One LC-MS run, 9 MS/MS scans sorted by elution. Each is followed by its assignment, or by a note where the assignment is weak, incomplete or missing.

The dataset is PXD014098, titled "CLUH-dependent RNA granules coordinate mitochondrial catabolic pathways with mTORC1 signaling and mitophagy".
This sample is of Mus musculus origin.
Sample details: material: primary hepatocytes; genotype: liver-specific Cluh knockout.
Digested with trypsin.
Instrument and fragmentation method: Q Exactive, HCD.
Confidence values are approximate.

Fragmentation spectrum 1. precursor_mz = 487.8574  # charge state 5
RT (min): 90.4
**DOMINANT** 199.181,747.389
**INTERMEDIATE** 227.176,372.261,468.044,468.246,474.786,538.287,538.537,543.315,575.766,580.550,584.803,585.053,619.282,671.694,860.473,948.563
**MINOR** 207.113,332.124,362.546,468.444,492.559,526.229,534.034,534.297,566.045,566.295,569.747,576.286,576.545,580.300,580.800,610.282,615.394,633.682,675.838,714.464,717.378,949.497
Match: VGEHNGGRDLDSLHSFVLRQAK [strong, 90%]
Assigned peaks:
362.546 → y9^3
468.044 → y21^5
468.246 → y21^5 iso1
468.444 → y21^5 iso2
474.786 → y8^2
543.315 → y9^2
575.766 → b11^2
610.282 → b12-H2O^2
615.394 → y5
619.282 → b12^2
633.682 → y17^3
671.694 → y18^3
714.464 → y6
717.378 → y19^3
948.563 → y8

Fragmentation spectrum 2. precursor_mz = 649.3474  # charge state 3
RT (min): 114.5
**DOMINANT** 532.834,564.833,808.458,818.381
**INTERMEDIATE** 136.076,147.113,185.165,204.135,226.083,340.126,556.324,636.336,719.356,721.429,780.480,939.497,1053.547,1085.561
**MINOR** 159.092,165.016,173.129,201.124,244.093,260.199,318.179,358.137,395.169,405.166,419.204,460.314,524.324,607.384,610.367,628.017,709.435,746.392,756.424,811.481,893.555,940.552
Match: RFDGVQDPRILM[Oxidation]AINGK [strong, 90%]
Assigned peaks:
147.113 → y1
204.135 → y2
318.179 → y3
419.204 → b3
532.834 → y10-CH4SO^2
556.324 → y10-NH3^2
564.833 → y10^2
628.017 → parent-CH4SO^3
818.381 → b7
Looks chimeric with: ENNMSNFSLIK (2+), giving b2 244.093, y2 260.199, b3 358.137, y4 460.314, y5 607.384, y6 721.429, y7 808.458, y8 939.497, y9 1053.547

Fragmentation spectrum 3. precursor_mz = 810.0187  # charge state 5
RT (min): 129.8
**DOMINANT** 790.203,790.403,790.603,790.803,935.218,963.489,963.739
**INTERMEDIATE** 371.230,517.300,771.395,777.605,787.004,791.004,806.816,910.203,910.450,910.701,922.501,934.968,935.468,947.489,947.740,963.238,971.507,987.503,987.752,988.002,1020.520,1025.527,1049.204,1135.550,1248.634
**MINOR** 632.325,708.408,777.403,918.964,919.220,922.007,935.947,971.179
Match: VPLVAMHHAYVVTERIEGIQNM[Oxidation]PNVRDHDASVYLR [very weak, 30%]; alternatively VPLVAM[Oxidation]HHAYVVTERIEGIQNMPNVRDHDASVYLR [very weak, 30%]; alternatively something else [weak, 40%]
The doubt is over which residue is modified.
Assigned peaks for the first candidate:
708.408 → y6
771.395 → y13^2
790.203 → y34^5
790.403 → y34^5 iso1
790.603 → y34^5 iso2
790.803 → y34^5 iso3
910.450 → y23^3
Looks chimeric with: GSLLIDSSTIDPSVSK (2+), giving b4 371.230, y5 517.300, y6 632.325, y10 1020.520, y11 1135.550, y12 1248.634

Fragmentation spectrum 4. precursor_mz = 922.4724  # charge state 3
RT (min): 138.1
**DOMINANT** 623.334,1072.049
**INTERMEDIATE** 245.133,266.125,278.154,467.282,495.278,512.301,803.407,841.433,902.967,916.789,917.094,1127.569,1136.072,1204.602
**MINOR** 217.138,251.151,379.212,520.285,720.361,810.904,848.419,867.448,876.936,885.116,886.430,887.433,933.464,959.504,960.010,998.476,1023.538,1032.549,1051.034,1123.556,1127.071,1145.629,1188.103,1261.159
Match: IMIHQPSGGARGQATDIAIQAEEIMK [strong, 90%]
Assigned peaks:
217.138 → a2
245.133 → b2
251.151 → int. IH
266.125 → int. HQ
278.154 → y2
379.212 → int. IHQ
467.282 → a4
495.278 → b4
520.285 → y4
623.334 → b5
720.361 → y6
803.407 → y23^3
810.904 → b16^2
848.419 → y7
867.448 → b17^2
902.967 → b18^2
916.789 → parent-NH3^3
959.504 → b19^2
960.010 → b19^2 iso1
1023.538 → b20^2
1032.549 → y9
1072.049 → y21^2
1123.556 → b22^2
1127.071 → y22-H2O^2
1127.569 → y22-NH3^2
1136.072 → y22^2
1145.629 → y10
1188.103 → b23^2
1204.602 → y23^2
1261.159 → y24^2

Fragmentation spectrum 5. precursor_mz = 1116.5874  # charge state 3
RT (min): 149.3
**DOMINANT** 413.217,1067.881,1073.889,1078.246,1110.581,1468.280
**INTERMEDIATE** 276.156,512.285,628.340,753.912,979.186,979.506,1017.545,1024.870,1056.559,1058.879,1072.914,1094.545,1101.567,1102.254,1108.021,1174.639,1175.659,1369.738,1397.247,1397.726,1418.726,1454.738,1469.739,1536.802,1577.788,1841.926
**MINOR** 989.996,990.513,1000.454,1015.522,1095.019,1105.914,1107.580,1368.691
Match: DGVANVSIEDRVISLSGEHSIIGRTMVVHEK [strong, 90%]
Assigned peaks:
276.156 → y2
413.217 → y3
512.285 → y4
753.912 → y13^2
989.996 → b19^2
990.513 → y18^2
1000.454 → b10
1056.559 → y9
1078.246 → y30^3
1110.581 → parent-H2O^3
1174.639 → y21^2
1368.691 → b13
1369.738 → y12
1418.726 → b27^2
1468.280 → b28^2
1536.802 → b29^2
1841.926 → b18

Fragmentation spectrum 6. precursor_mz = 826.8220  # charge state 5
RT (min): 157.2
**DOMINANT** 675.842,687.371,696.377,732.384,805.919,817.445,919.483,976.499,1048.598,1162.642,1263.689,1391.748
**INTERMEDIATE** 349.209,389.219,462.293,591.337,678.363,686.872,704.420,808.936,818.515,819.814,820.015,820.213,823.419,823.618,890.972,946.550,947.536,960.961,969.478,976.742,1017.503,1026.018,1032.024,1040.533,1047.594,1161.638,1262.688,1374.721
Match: QVVSRDLEEETGLHTGWIQNGGLFIASNQQRLNEYK [weak, 60%]; alternatively something else [weak, 40%]
Assigned peaks:
675.842 → y11^2
732.384 → y12^2
805.919 → y13^2
823.419 → parent-NH3^5
823.618 → parent-NH3^5 iso1
890.972 → y15^2
919.483 → y16^2
960.961 → b17-NH3^2
969.478 → b17^2
976.499 → y17^2
1017.503 → b18-NH3^2
1026.018 → b18^2
1032.024 → y18-NH3^2
1040.533 → y18^2

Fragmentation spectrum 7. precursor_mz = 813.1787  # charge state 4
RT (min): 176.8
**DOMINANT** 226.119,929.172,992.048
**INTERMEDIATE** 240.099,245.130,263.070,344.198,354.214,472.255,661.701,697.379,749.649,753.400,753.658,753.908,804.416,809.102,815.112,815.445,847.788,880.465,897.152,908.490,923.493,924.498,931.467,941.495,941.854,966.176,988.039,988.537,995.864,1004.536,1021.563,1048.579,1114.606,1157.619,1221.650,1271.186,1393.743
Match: [Gln->pyro-Glu]-QQPQPFVQSMLPQKPHFGAVEETFRIVK [strong, 90%]
Assigned peaks:
226.119 → int. QP
240.099 → b2
245.130 → int. PF
344.198 → int. PFV
354.214 → int. PQK
472.255 → int. QPFV
661.701 → y17^3
753.400 → y26^4
815.445 → y14^2
847.788 → y22^3
929.172 → y24^3
992.048 → y17^2
1004.536 → y8-NH3
1021.563 → y8
1048.579 → y18^2
1157.619 → y20^2
1221.650 → y21^2
1271.186 → y22^2

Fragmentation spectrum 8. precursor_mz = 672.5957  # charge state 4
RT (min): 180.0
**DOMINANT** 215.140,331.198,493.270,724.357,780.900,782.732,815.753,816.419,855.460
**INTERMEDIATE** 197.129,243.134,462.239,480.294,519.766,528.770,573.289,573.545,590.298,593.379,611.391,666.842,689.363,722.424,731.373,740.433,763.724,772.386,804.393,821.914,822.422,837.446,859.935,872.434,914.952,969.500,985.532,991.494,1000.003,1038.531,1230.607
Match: ELRVLEDNSALDRMLQDVQMPSK [very strong, 99%]
Assigned peaks:
215.140 → a2
243.134 → b2
331.198 → y3
462.239 → y4
480.294 → b4-H2O
519.766 → b9-H2O^2
528.770 → b9^2
590.298 → y5
593.379 → b5-H2O
611.391 → b5
666.842 → y11^2
689.363 → y6
722.424 → b6-H2O
724.357 → y12^2
740.433 → b6
772.386 → y13-NH3^2
780.900 → y13^2
804.393 → y7
815.753 → y21^3
816.419 → y14^2
821.914 → b14^2
822.422 → b14^2 iso1
837.446 → b7-H2O
855.460 → b7
859.935 → y15^2
969.500 → b8
991.494 → b17-NH3^2
1000.003 → b17^2
1038.531 → b9-H2O

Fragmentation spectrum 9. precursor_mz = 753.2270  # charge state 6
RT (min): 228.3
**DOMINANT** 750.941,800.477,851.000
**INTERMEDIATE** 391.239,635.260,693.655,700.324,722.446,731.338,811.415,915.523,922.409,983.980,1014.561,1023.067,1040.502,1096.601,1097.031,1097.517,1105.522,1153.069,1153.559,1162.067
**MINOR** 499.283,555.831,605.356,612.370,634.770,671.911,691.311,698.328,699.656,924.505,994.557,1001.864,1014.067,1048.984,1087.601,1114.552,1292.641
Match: QDPLSHFNMDTLLMTTHNLLFGGTETVGTTLRHAFLILMK [strong, 90%]
Assigned peaks:
391.239 → y3
634.770 → b11-H2O^2
635.260 → b11-NH3^2
671.911 → y11^2
691.311 → b12-H2O^2
699.656 → b18^3
700.324 → b12^2
750.941 → y13^2
800.477 → y14^2
851.000 → y15^2
915.523 → y16^2
922.409 → b8-NH3
994.557 → y18^2
1014.067 → y19-H2O^2
1014.561 → y19-NH3^2
1023.067 → y19^2
1048.984 → b18^2
1087.601 → y20-H2O^2
1096.601 → y20^2
1105.522 → b19^2
1153.069 → b20-H2O^2
1153.559 → b20-NH3^2
1162.067 → b20^2